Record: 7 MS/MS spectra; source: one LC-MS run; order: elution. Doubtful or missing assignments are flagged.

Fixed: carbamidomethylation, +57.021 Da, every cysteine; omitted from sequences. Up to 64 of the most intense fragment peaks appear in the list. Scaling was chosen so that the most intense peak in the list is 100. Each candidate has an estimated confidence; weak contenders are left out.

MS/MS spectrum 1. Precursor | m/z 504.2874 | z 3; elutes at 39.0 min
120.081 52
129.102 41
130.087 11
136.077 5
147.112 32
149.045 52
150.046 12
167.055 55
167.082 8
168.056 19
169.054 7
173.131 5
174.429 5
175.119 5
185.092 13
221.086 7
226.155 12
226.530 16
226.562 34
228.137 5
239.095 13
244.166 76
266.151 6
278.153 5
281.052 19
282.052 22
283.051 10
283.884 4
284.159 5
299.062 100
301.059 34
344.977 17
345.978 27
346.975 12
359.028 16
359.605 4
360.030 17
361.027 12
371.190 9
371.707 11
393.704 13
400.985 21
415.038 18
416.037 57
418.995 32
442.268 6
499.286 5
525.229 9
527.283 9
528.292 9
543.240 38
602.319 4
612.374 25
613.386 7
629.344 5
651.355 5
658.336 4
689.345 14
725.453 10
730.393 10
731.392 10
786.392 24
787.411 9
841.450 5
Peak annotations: 147.112: y1+; 244.166: y2+; 602.319: y6+; 689.345: y7+; 786.392: y8+; 393.704: y8++; 442.268: b4+; 612.374: b6+; 725.453: b7+; 129.102: y1-H2O+; 130.087: y1-NH3+; 226.155: y2-H2O+
Candidate: LKEAVAIPSVSGDPK - near certain, 99%
Elemental formula: C67H115N17O22 | Precursor error: +0.1 ppm | Neutral mass: 1509.840 Da

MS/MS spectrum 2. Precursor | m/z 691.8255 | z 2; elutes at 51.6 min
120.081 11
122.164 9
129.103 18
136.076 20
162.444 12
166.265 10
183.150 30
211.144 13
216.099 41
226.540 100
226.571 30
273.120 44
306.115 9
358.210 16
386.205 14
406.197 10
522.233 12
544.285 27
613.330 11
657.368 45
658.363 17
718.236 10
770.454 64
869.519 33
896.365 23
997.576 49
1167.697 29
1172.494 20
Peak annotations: 522.233: y5+; 896.365: y8+; 1172.494: y10+; 211.144: b2+; 129.103: y1-H2O+; 183.150: a2+; 136.076: Imm-Y
Candidate: PLYLCVDCGGTK - very likely, 90%
Elemental formula: C59H95N15O19S2 | Precursor error: -0.4 ppm | Neutral mass: 1381.636 Da
Likely also present: SQGLQVIIASNPR, charge 2, m/z 691.89; its peaks: 216.099: b2+; 273.120: b3+; 386.205: b4+; 544.285: y5+; 613.330: b6+; 657.368: y6+; 770.454: y7+; 869.519: y8+; 997.576: y9+

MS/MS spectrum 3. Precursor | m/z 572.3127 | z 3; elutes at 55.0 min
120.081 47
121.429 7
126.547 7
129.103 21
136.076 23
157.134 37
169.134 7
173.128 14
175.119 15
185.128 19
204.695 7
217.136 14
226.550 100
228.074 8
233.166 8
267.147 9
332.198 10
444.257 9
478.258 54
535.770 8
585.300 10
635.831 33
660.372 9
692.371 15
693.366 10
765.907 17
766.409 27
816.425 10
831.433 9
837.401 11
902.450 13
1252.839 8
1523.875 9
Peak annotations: 175.119: y1+; 478.258: y9++; 535.770: y10++; 585.300: y11++; 635.831: y12++; 692.371: y13++; 765.907: y14++; 185.128: b2+; 332.198: b3+; 157.134: a2+; 120.081: Imm-F; 766.409: y14++ M+1
Candidate: AIFLTVDAPVGGNRER - very likely, 90%
Elemental formula: C75H123N23O23 | Precursor error: +0.0 ppm | Neutral mass: 1713.916 Da

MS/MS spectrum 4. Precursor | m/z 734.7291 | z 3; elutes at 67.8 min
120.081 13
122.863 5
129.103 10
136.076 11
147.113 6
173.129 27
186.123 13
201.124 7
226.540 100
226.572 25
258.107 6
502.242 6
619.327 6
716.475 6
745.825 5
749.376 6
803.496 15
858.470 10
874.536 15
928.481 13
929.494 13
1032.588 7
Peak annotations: 716.475: y6+; 803.496: y7+; 874.536: y8+; 1032.588: y10+; 201.124: b2+; 928.481: b8+; 173.129: a2+
Candidate: TVEDRDVIQNGTASLTTIIR - very likely, 90%
Elemental formula: C92H160N28O34 | Precursor error: +0.1 ppm | Neutral mass: 2201.165 Da

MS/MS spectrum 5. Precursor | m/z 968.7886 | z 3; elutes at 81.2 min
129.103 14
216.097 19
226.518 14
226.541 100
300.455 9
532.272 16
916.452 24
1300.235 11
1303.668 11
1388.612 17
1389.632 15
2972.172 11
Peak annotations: 532.272: y4+; 916.452: y8+; 1388.612: y12+; 216.097: b2+
Candidate: TNPEKGAEFAMQLVNNEDGPMVDIER - toss-up, 60%
Neutral mass: 2903.344 Da

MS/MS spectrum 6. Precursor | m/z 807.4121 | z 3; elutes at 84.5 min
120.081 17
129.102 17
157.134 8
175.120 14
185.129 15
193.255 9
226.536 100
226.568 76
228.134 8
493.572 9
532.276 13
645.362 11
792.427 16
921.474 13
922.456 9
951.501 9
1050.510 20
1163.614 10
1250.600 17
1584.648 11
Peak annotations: 175.120: y1+; 532.276: y4+; 645.362: y5+; 792.427: y6+; 921.474: y7+; 1050.510: y8+; 1163.614: y9+; 185.129: b2+; 157.134: a2+; 120.081: Imm-F
Candidate: ALEEAEKANTISLEEFLEVER - very likely, 90%
Elemental formula: C105H170N26O39 | Precursor error: +1.1 ppm | Neutral mass: 2419.214 Da

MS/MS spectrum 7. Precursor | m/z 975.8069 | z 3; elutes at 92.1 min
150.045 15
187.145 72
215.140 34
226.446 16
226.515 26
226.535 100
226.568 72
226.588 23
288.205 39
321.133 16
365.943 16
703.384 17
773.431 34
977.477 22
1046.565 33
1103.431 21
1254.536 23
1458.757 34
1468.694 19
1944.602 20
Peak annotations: 288.205: y2+; 773.431: y6+; 1046.565: y9+; 1458.757: y13+; 215.140: b2+; 187.145: a2+
Candidate: TLSFSENGYHM(ox)LAPDSLSSVAIWDLR - toss-up, 60%
Neutral mass: 2924.399 Da

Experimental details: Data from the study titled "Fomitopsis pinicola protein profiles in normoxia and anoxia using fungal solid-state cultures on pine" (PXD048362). The sample comes from Fomitopsis pinicola. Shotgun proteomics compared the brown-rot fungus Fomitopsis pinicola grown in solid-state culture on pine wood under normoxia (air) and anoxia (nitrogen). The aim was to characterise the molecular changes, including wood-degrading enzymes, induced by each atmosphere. enzyme=trypsin. Note that the instrument was Orbitrap Exploris 480.